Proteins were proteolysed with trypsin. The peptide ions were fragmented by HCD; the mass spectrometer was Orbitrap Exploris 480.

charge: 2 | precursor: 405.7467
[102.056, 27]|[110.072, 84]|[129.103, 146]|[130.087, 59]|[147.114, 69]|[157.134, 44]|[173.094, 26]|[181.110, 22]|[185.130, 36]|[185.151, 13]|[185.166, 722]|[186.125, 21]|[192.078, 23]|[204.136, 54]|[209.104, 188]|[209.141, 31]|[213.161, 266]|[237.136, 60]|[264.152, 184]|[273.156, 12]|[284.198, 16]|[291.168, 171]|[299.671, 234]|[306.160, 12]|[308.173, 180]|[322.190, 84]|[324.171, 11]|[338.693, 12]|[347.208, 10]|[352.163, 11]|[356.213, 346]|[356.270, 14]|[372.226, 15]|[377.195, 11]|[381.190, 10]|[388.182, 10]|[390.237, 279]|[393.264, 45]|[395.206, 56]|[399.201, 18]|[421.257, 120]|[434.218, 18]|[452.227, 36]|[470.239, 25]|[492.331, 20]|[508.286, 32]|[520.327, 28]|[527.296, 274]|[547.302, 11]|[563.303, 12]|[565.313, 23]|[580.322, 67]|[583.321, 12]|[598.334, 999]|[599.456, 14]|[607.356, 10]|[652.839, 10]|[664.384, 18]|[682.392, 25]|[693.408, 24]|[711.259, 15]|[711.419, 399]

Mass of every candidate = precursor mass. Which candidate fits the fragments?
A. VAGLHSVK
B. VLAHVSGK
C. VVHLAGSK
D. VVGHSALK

Answer: B

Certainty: firm
Peak annotations: imm. H (110.072), y1-H2O (129.103), y1-NH3 (130.087), y1 (147.114), internal LA-CO (157.134), internal AH-CO (181.110), internal LA (185.130), a2 (185.166), y2-H2O (186.125), y2 (204.136), internal AH (209.104), internal HV-CO (209.141), b2 (213.161), internal HV (237.136), y5++ (264.152), y3-H2O (273.156), b3 (284.198), y3 (291.168), y6++ (299.671), internal HVS-H2O (306.160), internal AHV (308.173), internal LAH (322.190), internal HVS (324.171), y7-H2O++ (347.208), y7++ (356.213), y4-H2O (372.226), internal HVSG (381.190), y4 (390.237), a4 (393.264), internal AHVS (395.206), b4 (421.257), a5 (492.331), b5 (520.327), y5 (527.296), y6-H2O (580.322), y6 (598.334), b6 (607.356), b7 (664.384), y7-H2O (693.408), y7 (711.419)